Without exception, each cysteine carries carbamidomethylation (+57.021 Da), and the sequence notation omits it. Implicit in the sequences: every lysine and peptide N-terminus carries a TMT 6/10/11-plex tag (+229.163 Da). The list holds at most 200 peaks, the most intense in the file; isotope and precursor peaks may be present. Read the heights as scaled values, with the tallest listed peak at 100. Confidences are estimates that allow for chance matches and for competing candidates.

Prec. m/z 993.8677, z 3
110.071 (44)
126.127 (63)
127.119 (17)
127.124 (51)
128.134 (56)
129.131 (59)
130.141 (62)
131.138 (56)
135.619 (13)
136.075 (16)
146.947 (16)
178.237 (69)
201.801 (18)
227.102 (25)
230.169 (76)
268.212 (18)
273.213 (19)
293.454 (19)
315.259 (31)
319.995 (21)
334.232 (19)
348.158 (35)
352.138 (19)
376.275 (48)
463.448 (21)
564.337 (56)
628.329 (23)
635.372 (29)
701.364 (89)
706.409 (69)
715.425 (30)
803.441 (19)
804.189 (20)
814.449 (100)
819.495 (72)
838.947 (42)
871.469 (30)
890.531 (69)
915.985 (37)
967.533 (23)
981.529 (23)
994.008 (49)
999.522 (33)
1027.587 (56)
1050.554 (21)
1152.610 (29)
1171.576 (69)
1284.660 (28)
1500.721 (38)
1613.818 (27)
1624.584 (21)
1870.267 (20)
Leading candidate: INEDIGQGDLSELPELHALAAGMK
Chance of being right: 0.99
Formula: C124[13C]8H217N31[15N]2O42S; Explained intensity: 67%; Bond coverage: 15 of 23; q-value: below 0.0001; Species: Felis catus; Precursor neutral mass: 2978.581 Da
Annotation: 376.275 y1, 564.337 y3, 635.372 y4, 706.409 y5, 819.495 y6, 890.531 y7, 1027.587 y8, 701.364 b4, 814.449 b5, 871.469 b6, 999.522 b7, 1171.576 b9, 1284.660 b10, 1500.721 b12, 1613.818 b13, 315.259 a1, 227.102 int PE, 110.071 immonium H, 230.169 cleaved tag, 126.127 reporter, 127.119 reporter, 127.124 reporter, 128.134 reporter, 129.131 reporter, 130.141 reporter, 131.138 reporter

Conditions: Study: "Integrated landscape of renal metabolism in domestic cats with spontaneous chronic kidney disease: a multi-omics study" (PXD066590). The biological material was derived from Felis catus. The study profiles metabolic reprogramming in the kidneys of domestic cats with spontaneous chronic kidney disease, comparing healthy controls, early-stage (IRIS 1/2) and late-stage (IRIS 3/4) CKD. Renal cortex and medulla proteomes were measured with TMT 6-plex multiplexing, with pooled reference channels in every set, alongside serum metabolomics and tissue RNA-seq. Conditions of this sample: material: kidney cortex. Digestion: trypsin. The mass spectrometer used for acquisition was Orbitrap Fusion Lumos.